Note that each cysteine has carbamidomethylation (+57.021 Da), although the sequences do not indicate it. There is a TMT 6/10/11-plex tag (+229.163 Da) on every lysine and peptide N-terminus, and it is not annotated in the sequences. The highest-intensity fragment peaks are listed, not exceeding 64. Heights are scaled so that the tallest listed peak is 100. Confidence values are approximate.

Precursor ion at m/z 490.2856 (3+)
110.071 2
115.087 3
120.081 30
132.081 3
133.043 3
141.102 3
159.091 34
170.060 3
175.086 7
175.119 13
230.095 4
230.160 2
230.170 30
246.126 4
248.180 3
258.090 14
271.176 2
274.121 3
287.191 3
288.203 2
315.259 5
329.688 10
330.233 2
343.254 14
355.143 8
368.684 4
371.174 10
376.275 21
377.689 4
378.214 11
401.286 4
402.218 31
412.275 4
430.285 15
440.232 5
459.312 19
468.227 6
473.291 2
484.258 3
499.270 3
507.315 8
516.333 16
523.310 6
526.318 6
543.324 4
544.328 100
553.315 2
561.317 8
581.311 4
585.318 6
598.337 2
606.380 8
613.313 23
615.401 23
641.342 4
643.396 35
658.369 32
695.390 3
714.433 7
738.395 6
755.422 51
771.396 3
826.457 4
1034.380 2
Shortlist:
1. LSNVAPPCILR (0.99)
Modified residues: only the fixed ones
Share of listed intensity explained: 64%
Backbone bonds with an ion: 10 of 10
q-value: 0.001
Protein: Microtubule-associated protein RP/EB family member 3 (Mapre3, Q6PER3)
Measured neutral mass: 1467.835 Da
Order not fixed by the main ion series: none
What each peak is: 133.04 is imm C(cam), 175.12 is y1, 230.10 is int(PC-CO), 230.17 is whole tag, 246.13 is int(CI-CO), 258.09 is int(PC), 271.18 is y2-NH3, 274.12 is int(CI), 288.20 is y2, 315.26 is a1, 329.69 is y5(2+), 343.25 is b1, 355.14 is int(PPC), 371.17 is int(PCI), 378.21 is y6(2+), 401.29 is y3, 412.28 is b2-H2O, 430.29 is b2, 468.23 is int(PPCI), 484.26 is int(PCIL), 516.33 is a3, 526.32 is b3-H2O, 544.33 is b3, 561.32 is y4, 581.31 is int(PPCIL), 615.40 is a4, 641.34 is y5-NH3, 643.40 is b4, 658.37 is y5, 714.43 is b5, 738.40 is y6-NH3, 755.42 is y6, 826.46 is y7

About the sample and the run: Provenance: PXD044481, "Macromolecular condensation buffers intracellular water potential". The sample analysed here came from Mus musculus. Protease for the digest: trypsin. Which instrument and fragmentation? Q Exactive and HCD.